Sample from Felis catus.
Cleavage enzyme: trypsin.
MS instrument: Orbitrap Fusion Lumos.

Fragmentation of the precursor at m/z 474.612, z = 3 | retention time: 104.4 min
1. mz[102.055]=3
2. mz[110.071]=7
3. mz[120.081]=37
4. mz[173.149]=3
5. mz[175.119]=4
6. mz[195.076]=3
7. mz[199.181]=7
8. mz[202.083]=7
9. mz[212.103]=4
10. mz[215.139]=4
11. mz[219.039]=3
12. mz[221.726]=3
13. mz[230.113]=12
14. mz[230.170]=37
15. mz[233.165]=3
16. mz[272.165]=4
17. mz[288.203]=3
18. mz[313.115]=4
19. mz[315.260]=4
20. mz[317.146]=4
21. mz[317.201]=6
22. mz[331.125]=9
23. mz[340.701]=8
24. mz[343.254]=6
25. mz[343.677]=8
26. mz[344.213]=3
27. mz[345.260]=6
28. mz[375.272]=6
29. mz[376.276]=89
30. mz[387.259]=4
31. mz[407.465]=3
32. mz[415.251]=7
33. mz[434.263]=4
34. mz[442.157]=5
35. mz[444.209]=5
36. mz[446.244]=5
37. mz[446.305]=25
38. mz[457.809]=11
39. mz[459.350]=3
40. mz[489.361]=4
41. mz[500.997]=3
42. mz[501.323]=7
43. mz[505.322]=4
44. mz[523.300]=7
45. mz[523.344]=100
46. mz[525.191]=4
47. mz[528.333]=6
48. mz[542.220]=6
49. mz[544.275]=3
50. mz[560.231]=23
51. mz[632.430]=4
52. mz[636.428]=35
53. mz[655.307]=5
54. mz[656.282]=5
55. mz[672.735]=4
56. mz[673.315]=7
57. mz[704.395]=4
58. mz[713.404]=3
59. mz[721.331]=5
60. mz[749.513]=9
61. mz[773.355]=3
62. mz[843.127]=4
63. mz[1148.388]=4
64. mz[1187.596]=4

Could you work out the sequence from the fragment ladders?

Taking the precursor at m/z 474.612 with its charge of 3+, we get a neutral mass of 1420.814 Da.

Reading the y ions from the C-terminus, with water plus a proton (19.018) as the start:
y1 376.276: +357.258 = K(+229.16)
y2 523.344: +147.068 = F
y3 636.428: +113.084 = L/I
y4 749.513: +113.085 = L/I
Gap between the last y ion and the whole peptide (MH+): 672.31 = a gap, not read here

We read the b series from the N-terminus, starting from a proton (1.007):
b2 230.113: +229.106 = possibly Q + T (order not shown)
b3 317.146: +87.033 = S
b5 560.231: +243.085 = possibly D + Q, or E + N, or G + W (order not shown)
b6 673.315: +113.084 = L/I

From these steps alone: <gap 229.106>S<gap 243.085>LLLFK[TMT6plex]. Leu and Ile weigh the same, so both are written L.

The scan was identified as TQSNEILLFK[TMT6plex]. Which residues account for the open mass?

TQ weighs 229.106, for the gap of 229.106.
NE weighs 243.086, for the gap of 243.085.
Total: 1420.813 Da calculated, 1420.814 Da from the precursor.

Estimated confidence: 99%
Peaks accounted for: 102.055 = Imm-E, 120.081 = Imm-F, 202.083 = int. SN, 212.103 = b2-H2O+, 230.113 = b2+, 230.170 = intact tag, 313.115 = int. SNE-H2O, 317.146 = b3+, 331.125 = int. SNE, 376.276 = y1+, 444.209 = int. SNEI, 523.344 = y2+, 542.220 = b5-H2O+, 560.231 = b5+, 636.428 = y3+, 655.307 = b6-H2O+, 673.315 = b6+, 749.513 = y4+